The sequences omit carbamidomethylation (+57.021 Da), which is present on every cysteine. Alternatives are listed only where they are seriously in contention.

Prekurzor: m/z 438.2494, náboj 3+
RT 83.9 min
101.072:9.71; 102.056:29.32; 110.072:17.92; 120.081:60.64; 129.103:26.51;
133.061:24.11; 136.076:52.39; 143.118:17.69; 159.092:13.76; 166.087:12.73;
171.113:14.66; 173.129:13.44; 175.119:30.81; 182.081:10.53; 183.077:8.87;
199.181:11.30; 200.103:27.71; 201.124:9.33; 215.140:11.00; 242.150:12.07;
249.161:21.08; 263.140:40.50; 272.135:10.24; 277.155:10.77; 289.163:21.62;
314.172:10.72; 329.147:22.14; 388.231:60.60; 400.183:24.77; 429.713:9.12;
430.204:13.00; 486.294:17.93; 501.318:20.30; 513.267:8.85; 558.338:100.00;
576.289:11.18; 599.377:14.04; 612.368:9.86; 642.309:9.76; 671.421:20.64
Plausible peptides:
  AQEAIEIGLVNR	0.99
Modifications: none
Molecular formula: C56H97N17O19
Calculated monoisotopic mass: 1311.7147 Da
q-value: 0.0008
From protein: Uncharacterized protein (NEMVEDRAFT_v1g175175, A7SWZ6)
Precursor neutral mass: 1311.726 Da
Assigned peaks: {"175.119": "y1+", "289.163": "y2+", "388.231": "y3+", "501.318": "y4+", "558.338": "y5+", "671.421": "y6+", "200.103": "b2+", "329.147": "b3+", "400.183": "b4+", "513.267": "b5+", "642.309": "b6+", "272.135": "y2-NH3+", "183.077": "b2-NH3+", "143.118": "internal IG-CO", "171.113": "internal IG", "314.172": "internal EAI", "101.072": "immonium Q", "102.056": "immonium E"}

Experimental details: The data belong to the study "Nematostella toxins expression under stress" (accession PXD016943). This one is from Nematostella vectensis. Three female polyps per tube frozen in liquid nitrogen, lysed in 8 M urea/400 mM ammonium bicarbonate, centrifuged, BCA assay; 10 µg protein analysed by LC-MS/MS on Q Exactive Plus, label-free quantification, technical triplicates. The sample: material: whole polyps (3 females pooled); strain: North Carolina population; treatment: control (20 °C, normal conditions). Proteins were proteolysed with trypsin. How were the ions fragmented? By HCD.